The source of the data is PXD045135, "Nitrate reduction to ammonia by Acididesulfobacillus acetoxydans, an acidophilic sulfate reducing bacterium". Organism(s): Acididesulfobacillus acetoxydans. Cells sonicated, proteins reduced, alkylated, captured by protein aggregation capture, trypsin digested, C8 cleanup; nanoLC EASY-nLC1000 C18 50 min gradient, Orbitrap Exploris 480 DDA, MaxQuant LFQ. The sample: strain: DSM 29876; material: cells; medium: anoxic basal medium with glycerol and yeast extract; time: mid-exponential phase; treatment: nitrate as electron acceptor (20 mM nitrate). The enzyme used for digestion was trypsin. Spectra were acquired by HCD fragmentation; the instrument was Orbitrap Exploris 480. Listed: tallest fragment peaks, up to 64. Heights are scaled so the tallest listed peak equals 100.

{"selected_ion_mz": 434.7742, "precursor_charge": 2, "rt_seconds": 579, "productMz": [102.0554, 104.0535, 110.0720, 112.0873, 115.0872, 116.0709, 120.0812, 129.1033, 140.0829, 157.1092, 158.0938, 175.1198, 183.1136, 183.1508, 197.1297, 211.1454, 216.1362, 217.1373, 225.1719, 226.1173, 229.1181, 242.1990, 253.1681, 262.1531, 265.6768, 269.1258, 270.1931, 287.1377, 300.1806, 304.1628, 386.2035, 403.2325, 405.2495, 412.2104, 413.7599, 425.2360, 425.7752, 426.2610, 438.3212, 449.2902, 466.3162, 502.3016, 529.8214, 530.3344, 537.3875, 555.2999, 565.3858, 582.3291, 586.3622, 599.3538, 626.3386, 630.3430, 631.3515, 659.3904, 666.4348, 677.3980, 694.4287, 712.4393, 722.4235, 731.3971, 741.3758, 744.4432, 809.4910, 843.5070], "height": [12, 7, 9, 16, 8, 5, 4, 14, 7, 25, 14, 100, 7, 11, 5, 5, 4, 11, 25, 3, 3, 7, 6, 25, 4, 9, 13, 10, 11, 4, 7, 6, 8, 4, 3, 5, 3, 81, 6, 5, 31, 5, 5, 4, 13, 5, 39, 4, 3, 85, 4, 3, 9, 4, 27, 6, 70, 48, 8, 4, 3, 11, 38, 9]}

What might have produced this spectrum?
RLPVVER
Chance of being right: 0.99

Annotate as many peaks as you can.
102.0554 (immonium E) | 112.0873 (immonium R-NH3) | 157.1092 (y1-H2O+) | 158.0938 (y1-NH3+) | 175.1198 (y1+) | 183.1508 (internal-LP-CO) | 197.1297 (internal-PV) | 211.1454 (internal-LP) | 229.1181 (internal-VE) | 242.1990 (a2+) | 253.1681 (b2-NH3+) | 270.1931 (b2+) | 287.1377 (y2-NH3+) | 300.1806 (y5++) | 304.1628 (y2+) | 386.2035 (y3-NH3+) | 403.2325 (y3+) | 426.2610 (prec-NH3++) | 438.3212 (a4+) | 449.2902 (b4-NH3+) | 466.3162 (b4+) | 502.3016 (y4+) | 537.3875 (a5+) | 565.3858 (b5+) | 582.3291 (y5-NH3+) | 599.3538 (y5+) | 666.4348 (a6+) | 677.3980 (b6-NH3+) | 694.4287 (b6+) | 712.4393 (y6+)

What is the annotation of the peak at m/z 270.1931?
m/z 270.1931 is assigned as b2+, that is, the first 2 residues (RL), charge 1+.

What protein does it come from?
CBS domain pair protein (DEACI_1390, A0A8S0WFI1), residues 99 to 105.

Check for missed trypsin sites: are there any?
Yes; the enzyme missed 1, after R1.